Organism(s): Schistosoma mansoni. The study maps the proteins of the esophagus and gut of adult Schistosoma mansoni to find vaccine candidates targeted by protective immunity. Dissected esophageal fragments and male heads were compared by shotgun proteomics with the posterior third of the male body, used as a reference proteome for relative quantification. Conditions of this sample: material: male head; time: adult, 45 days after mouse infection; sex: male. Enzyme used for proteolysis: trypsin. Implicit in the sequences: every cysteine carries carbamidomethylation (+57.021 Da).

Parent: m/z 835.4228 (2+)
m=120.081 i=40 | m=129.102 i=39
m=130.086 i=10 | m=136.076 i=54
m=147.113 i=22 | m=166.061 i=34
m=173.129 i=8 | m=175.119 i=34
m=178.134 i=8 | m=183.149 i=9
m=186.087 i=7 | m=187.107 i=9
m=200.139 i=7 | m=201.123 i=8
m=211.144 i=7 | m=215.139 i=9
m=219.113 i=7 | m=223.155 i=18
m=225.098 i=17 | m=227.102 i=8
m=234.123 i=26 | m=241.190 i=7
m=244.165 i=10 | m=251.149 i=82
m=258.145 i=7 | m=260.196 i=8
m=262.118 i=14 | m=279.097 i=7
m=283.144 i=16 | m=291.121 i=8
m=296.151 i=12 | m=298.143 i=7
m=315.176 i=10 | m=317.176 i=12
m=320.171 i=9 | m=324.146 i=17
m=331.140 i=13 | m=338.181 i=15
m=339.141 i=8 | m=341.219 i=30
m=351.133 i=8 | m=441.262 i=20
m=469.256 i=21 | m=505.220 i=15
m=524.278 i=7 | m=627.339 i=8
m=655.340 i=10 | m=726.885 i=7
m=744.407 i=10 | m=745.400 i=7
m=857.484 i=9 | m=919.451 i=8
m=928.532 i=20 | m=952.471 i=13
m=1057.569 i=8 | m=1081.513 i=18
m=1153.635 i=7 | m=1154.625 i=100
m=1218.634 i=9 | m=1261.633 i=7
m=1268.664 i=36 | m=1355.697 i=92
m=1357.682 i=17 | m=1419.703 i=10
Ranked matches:
#1 IHSNPEAIM[+15.9949]LELMR | low
#2 IHSNPEAIMLELM[+15.9949]R | very low
Protein match: Cathepsin B-like cysteine proteinase (cb2, Q95PM1); Measured neutral mass: 1668.831 Da
Ions assigned under the best match:
m=120.081 i=40 (?) | m=129.102 i=39 (?)
m=130.086 i=10 (?) | m=136.076 i=54 (?)
m=147.113 i=22 (?) | m=166.061 i=34 (?)
m=173.129 i=8 (?) | m=175.119 i=34 (y1)
m=178.134 i=8 (?) | m=183.149 i=9 (?)
m=186.087 i=7 (?) | m=187.107 i=9 (?)
m=200.139 i=7 (?) | m=201.123 i=8 (?)
m=211.144 i=7 (?) | m=215.139 i=9 (?)
m=219.113 i=7 (?) | m=223.155 i=18 (a2)
m=225.098 i=17 (?) | m=227.102 i=8 (?)
m=234.123 i=26 (?) | m=241.190 i=7 (?)
m=244.165 i=10 (?) | m=251.149 i=82 (b2)
m=258.145 i=7 (?) | m=260.196 i=8 (?)
m=262.118 i=14 (?) | m=279.097 i=7 (?)
m=283.144 i=16 (?) | m=291.121 i=8 (?)
m=296.151 i=12 (?) | m=298.143 i=7 (?)
m=315.176 i=10 (?) | m=317.176 i=12 (?)
m=320.171 i=9 (b3-H2O) | m=324.146 i=17 (?)
m=331.140 i=13 (?) | m=338.181 i=15 (b3)
m=339.141 i=8 (?) | m=341.219 i=30 (?)
m=351.133 i=8 (?) | m=441.262 i=20 (?)
m=469.256 i=21 (?) | m=505.220 i=15 (?)
m=524.278 i=7 (?) | m=627.339 i=8 (?)
m=655.340 i=10 (?) | m=726.885 i=7 (?)
m=744.407 i=10 (y6-CH4SO) | m=745.400 i=7 (?)
m=857.484 i=9 (?) | m=919.451 i=8 (?)
m=928.532 i=20 (y8-CH4SO) | m=952.471 i=13 (?)
m=1057.569 i=8 (y9-CH4SO) | m=1081.513 i=18 (?)
m=1153.635 i=7 (?) | m=1154.625 i=100 (y10-CH4SO)
m=1218.634 i=9 (y10) | m=1261.633 i=7 (?)
m=1268.664 i=36 (y11-CH4SO) | m=1355.697 i=92 (y12-CH4SO)
m=1357.682 i=17 (?) | m=1419.703 i=10 (y12)